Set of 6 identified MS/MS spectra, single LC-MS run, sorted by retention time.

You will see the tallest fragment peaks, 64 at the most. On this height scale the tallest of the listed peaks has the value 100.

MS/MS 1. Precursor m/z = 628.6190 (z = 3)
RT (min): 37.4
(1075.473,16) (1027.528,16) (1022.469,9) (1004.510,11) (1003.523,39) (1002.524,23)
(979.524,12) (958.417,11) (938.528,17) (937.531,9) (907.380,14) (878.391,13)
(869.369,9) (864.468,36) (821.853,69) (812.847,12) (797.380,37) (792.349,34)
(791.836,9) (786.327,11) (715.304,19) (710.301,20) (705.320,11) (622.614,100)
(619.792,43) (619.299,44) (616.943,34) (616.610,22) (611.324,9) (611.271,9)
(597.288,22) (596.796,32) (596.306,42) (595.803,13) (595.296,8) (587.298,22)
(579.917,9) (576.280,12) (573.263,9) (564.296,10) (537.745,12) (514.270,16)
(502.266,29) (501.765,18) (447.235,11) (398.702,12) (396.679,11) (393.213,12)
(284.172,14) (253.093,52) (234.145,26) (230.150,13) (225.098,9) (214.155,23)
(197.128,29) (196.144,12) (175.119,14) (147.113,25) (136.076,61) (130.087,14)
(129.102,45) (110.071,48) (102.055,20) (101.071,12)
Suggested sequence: QLAERTDYDSEEYHK
P(correct): 99%
Other contenders: none found
Formula: C80H118N22O31
Precursor mass error: +1.0 ppm
Explained peaks:
(1075.473,16)(b9-NH3) (1027.528,16)(n/a) (1022.469,9)(n/a) (1004.510,11)(n/a) (1003.523,39)(n/a) (1002.524,23)(n/a)
(979.524,12)(n/a) (958.417,11)(n/a) (938.528,17)(n/a) (937.531,9)(n/a) (907.380,14)(y7) (878.391,13)(y14++)
(869.369,9)(b14++) (864.468,36)(n/a) (821.853,69)(y13++) (812.847,12)(y13-H2O++) (797.380,37)(b7-NH3) (792.349,34)(y6)
(791.836,9)(b13-H2O++) (786.327,11)(y12++) (715.304,19)(n/a) (710.301,20)(b12-H2O++) (705.320,11)(y5) (622.614,100)(prec-H2O+++)
(619.792,43)(n/a) (619.299,44)(n/a) (616.943,34)(n/a) (616.610,22)(n/a) (611.324,9)(n/a) (611.271,9)(n/a)
(597.288,22)(n/a) (596.796,32)(n/a) (596.306,42)(n/a) (595.803,13)(n/a) (595.296,8)(n/a) (587.298,22)(n/a)
(579.917,9)(n/a) (576.280,12)(y4) (573.263,9)(n/a) (564.296,10)(n/a) (537.745,12)(b9-H2O++) (514.270,16)(n/a)
(502.266,29)(n/a) (501.765,18)(n/a) (447.235,11)(y3) (398.702,12)(b7-H2O++) (396.679,11)(y6++) (393.213,12)(n/a)
(284.172,14)(y2) (253.093,52)(n/a) (234.145,26)(n/a) (230.150,13)(n/a) (225.098,9)(n/a) (214.155,23)(a2)
(197.128,29)(n/a) (196.144,12)(n/a) (175.119,14)(n/a) (147.113,25)(y1) (136.076,61)(imm Y) (130.087,14)(y1-NH3)
(129.102,45)(y1-H2O) (110.071,48)(imm H) (102.055,20)(imm E) (101.071,12)(a1)

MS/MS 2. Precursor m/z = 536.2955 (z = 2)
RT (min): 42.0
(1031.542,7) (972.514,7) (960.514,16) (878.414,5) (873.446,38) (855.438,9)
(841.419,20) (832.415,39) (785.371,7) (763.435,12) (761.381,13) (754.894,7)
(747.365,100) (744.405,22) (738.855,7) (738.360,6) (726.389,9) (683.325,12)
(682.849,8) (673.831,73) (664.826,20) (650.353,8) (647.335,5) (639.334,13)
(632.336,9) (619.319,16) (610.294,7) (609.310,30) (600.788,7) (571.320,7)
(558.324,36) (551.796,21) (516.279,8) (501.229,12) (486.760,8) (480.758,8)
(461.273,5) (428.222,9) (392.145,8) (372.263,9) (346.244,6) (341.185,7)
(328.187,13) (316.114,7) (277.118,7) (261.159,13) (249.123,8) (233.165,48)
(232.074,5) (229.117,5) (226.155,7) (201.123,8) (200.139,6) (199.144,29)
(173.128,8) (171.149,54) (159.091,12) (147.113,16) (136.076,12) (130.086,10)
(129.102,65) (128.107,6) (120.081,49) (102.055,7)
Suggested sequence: VVEWPDKAK
P(correct): 99%
Other contenders: none found
Formula: C50H78N12O14
Precursor mass error: +0.4 ppm
Protein match: Ribonuclease R (rnr, A0A6N2WQB5)
Explained peaks:
(1031.542,7)(n/a) (972.514,7)(y8) (960.514,16)(n/a) (878.414,5)(n/a) (873.446,38)(y7) (855.438,9)(y7-H2O)
(841.419,20)(n/a) (832.415,39)(n/a) (785.371,7)(n/a) (763.435,12)(n/a) (761.381,13)(n/a) (754.894,7)(n/a)
(747.365,100)(n/a) (744.405,22)(y6) (738.855,7)(n/a) (738.360,6)(n/a) (726.389,9)(y6-H2O) (683.325,12)(n/a)
(682.849,8)(n/a) (673.831,73)(n/a) (664.826,20)(n/a) (650.353,8)(n/a) (647.335,5)(n/a) (639.334,13)(n/a)
(632.336,9)(n/a) (619.319,16)(n/a) (610.294,7)(n/a) (609.310,30)(n/a) (600.788,7)(n/a) (571.320,7)(n/a)
(558.324,36)(y5) (551.796,21)(n/a) (516.279,8)(n/a) (501.229,12)(n/a) (486.760,8)(y8++) (480.758,8)(n/a)
(461.273,5)(y4) (428.222,9)(y7-H2O++) (392.145,8)(n/a) (372.263,9)(n/a) (346.244,6)(y3) (341.185,7)(int(PDK))
(328.187,13)(b3) (316.114,7)(n/a) (277.118,7)(n/a) (261.159,13)(n/a) (249.123,8)(n/a) (233.165,48)(n/a)
(232.074,5)(n/a) (229.117,5)(n/a) (226.155,7)(n/a) (201.123,8)(y2-NH3) (200.139,6)(y2-H2O) (199.144,29)(b2)
(173.128,8)(n/a) (171.149,54)(a2) (159.091,12)(imm W) (147.113,16)(y1) (136.076,12)(n/a) (130.086,10)(y1-NH3)
(129.102,65)(y1-H2O) (128.107,6)(n/a) (120.081,49)(n/a) (102.055,7)(imm E)
Probable co-eluting peptide: IFEDAAKAEERAEK, 3+, precursor 536.27. Ions: b2 261.159, y5 632.336, y6 761.381, y7 832.415, y8 960.514, y9 1031.542

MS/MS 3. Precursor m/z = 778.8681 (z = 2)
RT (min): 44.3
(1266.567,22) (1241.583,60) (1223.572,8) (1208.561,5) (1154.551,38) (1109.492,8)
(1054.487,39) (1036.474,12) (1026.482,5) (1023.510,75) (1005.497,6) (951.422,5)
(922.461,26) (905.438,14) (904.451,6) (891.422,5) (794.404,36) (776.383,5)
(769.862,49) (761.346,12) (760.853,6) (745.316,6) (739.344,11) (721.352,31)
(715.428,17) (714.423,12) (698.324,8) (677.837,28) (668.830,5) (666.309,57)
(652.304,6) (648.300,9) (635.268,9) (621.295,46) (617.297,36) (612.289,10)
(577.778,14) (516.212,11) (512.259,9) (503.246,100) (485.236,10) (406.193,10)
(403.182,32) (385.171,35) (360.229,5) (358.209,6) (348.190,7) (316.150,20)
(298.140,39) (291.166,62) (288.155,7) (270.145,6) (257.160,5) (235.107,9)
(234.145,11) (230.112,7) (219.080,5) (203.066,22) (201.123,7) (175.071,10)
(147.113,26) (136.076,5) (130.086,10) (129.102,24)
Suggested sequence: DSLSMTQKYPDGSK
P(correct): 99%
Other contenders: none found
Formula: C65H105N17O25S
Precursor mass error: +1.8 ppm
Protein match: Phosphoribosylformylglycinamidine synthase (purL, A0A139LU84)
Explained peaks:
(1266.567,22)(b11) (1241.583,60)(y11) (1223.572,8)(y11-H2O) (1208.561,5)(n/a) (1154.551,38)(y10) (1109.492,8)(n/a)
(1054.487,39)(b9) (1036.474,12)(b9-H2O) (1026.482,5)(n/a) (1023.510,75)(y9) (1005.497,6)(y9-H2O) (951.422,5)(n/a)
(922.461,26)(y8) (905.438,14)(y8-NH3) (904.451,6)(y8-H2O) (891.422,5)(b8) (794.404,36)(y7) (776.383,5)(n/a)
(769.862,49)(prec-H2O++) (761.346,12)(n/a) (760.853,6)(n/a) (745.316,6)(b7-H2O) (739.344,11)(n/a) (721.352,31)(y13++)
(715.428,17)(n/a) (714.423,12)(n/a) (698.324,8)(n/a) (677.837,28)(y12++) (668.830,5)(y12-H2O++) (666.309,57)(y6)
(652.304,6)(n/a) (648.300,9)(y6-H2O) (635.268,9)(b6) (621.295,46)(y11++) (617.297,36)(n/a) (612.289,10)(y11-H2O++)
(577.778,14)(y10++) (516.212,11)(b5-H2O) (512.259,9)(y9++) (503.246,100)(y5) (485.236,10)(y5-H2O) (406.193,10)(y4)
(403.182,32)(b4) (385.171,35)(b4-H2O) (360.229,5)(n/a) (358.209,6)(int(TQK)) (348.190,7)(n/a) (316.150,20)(b3)
(298.140,39)(b3-H2O) (291.166,62)(y3) (288.155,7)(a3) (270.145,6)(n/a) (257.160,5)(int(QK)) (235.107,9)(n/a)
(234.145,11)(y2) (230.112,7)(int(TQ)) (219.080,5)(int(SM)) (203.066,22)(b2) (201.123,7)(int(SL)) (175.071,10)(a2)
(147.113,26)(y1) (136.076,5)(imm Y) (130.086,10)(y1-NH3) (129.102,24)(y1-H2O)

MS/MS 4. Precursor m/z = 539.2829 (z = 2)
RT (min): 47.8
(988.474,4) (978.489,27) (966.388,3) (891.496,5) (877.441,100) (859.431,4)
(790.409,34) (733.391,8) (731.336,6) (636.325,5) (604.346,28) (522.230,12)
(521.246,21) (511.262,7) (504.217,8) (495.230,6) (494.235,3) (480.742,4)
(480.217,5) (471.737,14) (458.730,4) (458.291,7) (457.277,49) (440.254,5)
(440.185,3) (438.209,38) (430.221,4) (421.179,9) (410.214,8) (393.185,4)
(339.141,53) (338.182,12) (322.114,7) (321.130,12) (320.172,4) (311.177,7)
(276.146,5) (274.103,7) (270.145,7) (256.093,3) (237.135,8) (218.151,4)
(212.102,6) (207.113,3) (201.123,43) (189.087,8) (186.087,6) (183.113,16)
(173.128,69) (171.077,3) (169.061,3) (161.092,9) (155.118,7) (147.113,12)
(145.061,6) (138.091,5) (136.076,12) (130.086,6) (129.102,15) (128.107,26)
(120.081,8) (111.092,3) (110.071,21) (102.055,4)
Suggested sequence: VTSGEFPNVK
P(correct): 99%
Other contenders: none found
Formula: C48H76N12O16
Precursor mass error: +0.9 ppm
Explained peaks:
(988.474,4)(n/a) (978.489,27)(y9) (966.388,3)(n/a) (891.496,5)(n/a) (877.441,100)(y8) (859.431,4)(y8-H2O)
(790.409,34)(y7) (733.391,8)(y6) (731.336,6)(n/a) (636.325,5)(n/a) (604.346,28)(y5) (522.230,12)(n/a)
(521.246,21)(n/a) (511.262,7)(n/a) (504.217,8)(n/a) (495.230,6)(n/a) (494.235,3)(n/a) (480.742,4)(y9-H2O++)
(480.217,5)(n/a) (471.737,14)(n/a) (458.730,4)(n/a) (458.291,7)(n/a) (457.277,49)(y4) (440.254,5)(y4-NH3)
(440.185,3)(n/a) (438.209,38)(n/a) (430.221,4)(y8-H2O++) (421.179,9)(n/a) (410.214,8)(n/a) (393.185,4)(n/a)
(339.141,53)(n/a) (338.182,12)(n/a) (322.114,7)(n/a) (321.130,12)(n/a) (320.172,4)(n/a) (311.177,7)(n/a)
(276.146,5)(n/a) (274.103,7)(int(SGE)) (270.145,7)(b3-H2O) (256.093,3)(int(SGE-H2O)) (237.135,8)(n/a) (218.151,4)(n/a)
(212.102,6)(int(PN)) (207.113,3)(n/a) (201.123,43)(b2) (189.087,8)(int(TS)) (186.087,6)(n/a) (183.113,16)(b2-H2O)
(173.128,69)(a2) (171.077,3)(int(TS-H2O)) (169.061,3)(n/a) (161.092,9)(int(TS-CO)) (155.118,7)(n/a) (147.113,12)(y1)
(145.061,6)(int(SG)) (138.091,5)(n/a) (136.076,12)(n/a) (130.086,6)(y1-NH3) (129.102,15)(y1-H2O) (128.107,26)(n/a)
(120.081,8)(imm F) (111.092,3)(n/a) (110.071,21)(n/a) (102.055,4)(imm E)

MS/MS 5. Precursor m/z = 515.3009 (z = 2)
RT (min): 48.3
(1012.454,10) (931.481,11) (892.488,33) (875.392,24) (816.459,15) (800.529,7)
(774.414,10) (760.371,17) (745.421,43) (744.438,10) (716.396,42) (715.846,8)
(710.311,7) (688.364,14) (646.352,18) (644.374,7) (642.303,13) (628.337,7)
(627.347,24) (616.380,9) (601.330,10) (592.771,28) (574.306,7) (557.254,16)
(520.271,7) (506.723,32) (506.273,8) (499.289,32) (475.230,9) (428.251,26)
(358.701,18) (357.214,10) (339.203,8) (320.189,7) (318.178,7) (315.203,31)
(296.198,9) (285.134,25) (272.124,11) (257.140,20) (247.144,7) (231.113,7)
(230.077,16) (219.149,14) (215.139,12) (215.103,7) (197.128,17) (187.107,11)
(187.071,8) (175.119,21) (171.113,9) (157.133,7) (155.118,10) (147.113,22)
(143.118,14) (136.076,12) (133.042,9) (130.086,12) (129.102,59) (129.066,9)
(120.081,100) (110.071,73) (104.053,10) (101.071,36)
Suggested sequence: LTVPVTNTGK
P(correct): 90%
Other contenders: none found
Formula: C45H80N12O15
Precursor mass error: +0.6 ppm
Explained peaks:
(1012.454,10)(n/a) (931.481,11)(n/a) (892.488,33)(n/a) (875.392,24)(n/a) (816.459,15)(n/a) (800.529,7)(n/a)
(774.414,10)(n/a) (760.371,17)(n/a) (745.421,43)(n/a) (744.438,10)(n/a) (716.396,42)(y7) (715.846,8)(n/a)
(710.311,7)(n/a) (688.364,14)(n/a) (646.352,18)(n/a) (644.374,7)(n/a) (642.303,13)(n/a) (628.337,7)(n/a)
(627.347,24)(n/a) (616.380,9)(n/a) (601.330,10)(y6-H2O) (592.771,28)(n/a) (574.306,7)(n/a) (557.254,16)(n/a)
(520.271,7)(y5) (506.723,32)(n/a) (506.273,8)(n/a) (499.289,32)(n/a) (475.230,9)(n/a) (428.251,26)(n/a)
(358.701,18)(y7++) (357.214,10)(n/a) (339.203,8)(n/a) (320.189,7)(n/a) (318.178,7)(n/a) (315.203,31)(n/a)
(296.198,9)(b3-H2O) (285.134,25)(n/a) (272.124,11)(n/a) (257.140,20)(n/a) (247.144,7)(n/a) (231.113,7)(n/a)
(230.077,16)(n/a) (219.149,14)(n/a) (215.139,12)(b2) (215.103,7)(n/a) (197.128,17)(b2-H2O) (187.107,11)(y2-NH3)
(187.071,8)(n/a) (175.119,21)(n/a) (171.113,9)(n/a) (157.133,7)(n/a) (155.118,10)(n/a) (147.113,22)(y1)
(143.118,14)(n/a) (136.076,12)(n/a) (133.042,9)(n/a) (130.086,12)(y1-NH3) (129.102,59)(y1-H2O) (129.066,9)(n/a)
(120.081,100)(n/a) (110.071,73)(n/a) (104.053,10)(n/a) (101.071,36)(n/a)
Probable co-eluting peptide: KVEAAQFVATHDGEVC(+57.02)PAK, 4+, precursor 515.01. Ions: y3 315.203, b3 357.214, b4 428.251, y4 475.230, b5 499.289, y5 574.306, b6 627.347, y7 760.371, b7 774.414, y8 875.392, y9 1012.454

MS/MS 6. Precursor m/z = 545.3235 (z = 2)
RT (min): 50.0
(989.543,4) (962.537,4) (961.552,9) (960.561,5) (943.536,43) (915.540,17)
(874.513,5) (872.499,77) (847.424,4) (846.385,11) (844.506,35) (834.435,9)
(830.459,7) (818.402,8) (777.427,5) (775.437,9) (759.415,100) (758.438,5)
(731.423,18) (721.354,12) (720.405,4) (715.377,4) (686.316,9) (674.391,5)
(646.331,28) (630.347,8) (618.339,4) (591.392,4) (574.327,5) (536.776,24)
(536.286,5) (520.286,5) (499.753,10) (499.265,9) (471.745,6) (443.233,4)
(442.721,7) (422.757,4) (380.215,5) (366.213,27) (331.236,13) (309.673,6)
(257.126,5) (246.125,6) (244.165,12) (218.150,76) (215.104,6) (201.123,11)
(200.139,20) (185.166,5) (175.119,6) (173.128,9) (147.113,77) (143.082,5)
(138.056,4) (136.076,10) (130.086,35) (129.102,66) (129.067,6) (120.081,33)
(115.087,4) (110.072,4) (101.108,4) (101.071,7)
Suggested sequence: LNRDFIIAK
P(correct): 99%
Other contenders: none found
Formula: C50H84N14O13
Precursor mass error: -1.6 ppm
Explained peaks:
(989.543,4)(n/a) (962.537,4)(n/a) (961.552,9)(n/a) (960.561,5)(n/a) (943.536,43)(b8) (915.540,17)(a8)
(874.513,5)(n/a) (872.499,77)(b7) (847.424,4)(n/a) (846.385,11)(n/a) (844.506,35)(y7-H2O) (834.435,9)(n/a)
(830.459,7)(n/a) (818.402,8)(n/a) (777.427,5)(n/a) (775.437,9)(n/a) (759.415,100)(b6) (758.438,5)(n/a)
(731.423,18)(a6) (721.354,12)(n/a) (720.405,4)(n/a) (715.377,4)(n/a) (686.316,9)(n/a) (674.391,5)(n/a)
(646.331,28)(b5) (630.347,8)(n/a) (618.339,4)(a5) (591.392,4)(y5) (574.327,5)(n/a) (536.776,24)(n/a)
(536.286,5)(n/a) (520.286,5)(n/a) (499.753,10)(n/a) (499.265,9)(b4) (471.745,6)(n/a) (443.233,4)(n/a)
(442.721,7)(n/a) (422.757,4)(y7-H2O++) (380.215,5)(b6++) (366.213,27)(n/a) (331.236,13)(y3) (309.673,6)(n/a)
(257.126,5)(n/a) (246.125,6)(n/a) (244.165,12)(n/a) (218.150,76)(y2) (215.104,6)(n/a) (201.123,11)(y2-NH3)
(200.139,20)(a2) (185.166,5)(n/a) (175.119,6)(n/a) (173.128,9)(n/a) (147.113,77)(y1) (143.082,5)(n/a)
(138.056,4)(n/a) (136.076,10)(n/a) (130.086,35)(y1-NH3) (129.102,66)(y1-H2O) (129.067,6)(n/a) (120.081,33)(imm F)
(115.087,4)(n/a) (110.072,4)(n/a) (101.108,4)(imm K) (101.071,7)(n/a)

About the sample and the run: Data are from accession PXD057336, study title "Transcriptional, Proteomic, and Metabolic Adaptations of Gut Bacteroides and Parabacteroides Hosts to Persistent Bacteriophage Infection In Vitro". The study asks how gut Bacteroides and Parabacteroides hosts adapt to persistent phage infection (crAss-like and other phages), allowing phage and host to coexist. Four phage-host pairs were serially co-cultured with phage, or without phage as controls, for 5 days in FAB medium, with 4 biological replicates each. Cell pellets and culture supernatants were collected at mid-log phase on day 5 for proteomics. Digestion of the proteins employed trypsin. Fragmentation by HCD; spectra measured on Orbitrap Exploris 480.